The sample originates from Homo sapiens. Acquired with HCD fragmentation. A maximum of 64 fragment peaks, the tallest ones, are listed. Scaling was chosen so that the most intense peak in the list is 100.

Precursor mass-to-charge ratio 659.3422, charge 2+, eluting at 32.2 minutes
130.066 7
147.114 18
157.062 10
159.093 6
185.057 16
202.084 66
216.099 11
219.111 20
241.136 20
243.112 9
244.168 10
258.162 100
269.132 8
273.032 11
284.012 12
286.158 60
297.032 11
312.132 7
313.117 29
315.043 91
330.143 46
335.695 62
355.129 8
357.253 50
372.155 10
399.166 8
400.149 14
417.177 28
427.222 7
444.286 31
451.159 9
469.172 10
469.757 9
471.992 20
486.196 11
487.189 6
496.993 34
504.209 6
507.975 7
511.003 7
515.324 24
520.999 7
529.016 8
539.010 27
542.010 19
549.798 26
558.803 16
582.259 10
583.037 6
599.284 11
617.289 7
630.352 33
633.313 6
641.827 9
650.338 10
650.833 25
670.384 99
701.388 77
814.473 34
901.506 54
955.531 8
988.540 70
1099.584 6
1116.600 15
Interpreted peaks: 147.11 = y1; 185.06 = b2-NH3; 202.08 = b2; 216.10 = QS internal; 243.11 = NQ internal; 312.13 = b3-H2O; 313.12 = b3-NH3; 330.14 = b3; 357.25 = y3; 399.17 = b4-H2O; 400.15 = b4-NH3; 417.18 = b4; 444.29 = y4; 486.20 = b5-H2O; 504.21 = b5; 515.32 = y5; 549.80 = y11-H2O++; 558.80 = y11++; 599.28 = b6-H2O; 617.29 = b6; 630.35 = y6; 650.34 = precursor-H2O++; 650.83 = precursor-NH3++; 701.39 = y7; 814.47 = y8; 901.51 = y9; 988.54 = y10; 1116.60 = y11
Suggested sequence: SNQSSIADASPIK (high)
Mods: none
Molecular formula: C54H92N16O22
Matched intensity: 50%
Bond coverage: 10 of 12
Source protein: B-cell CLL/lymphoma 7 protein family member A (BCL7A, Q4VC05)
Location: 94-106
Organism: Homo sapiens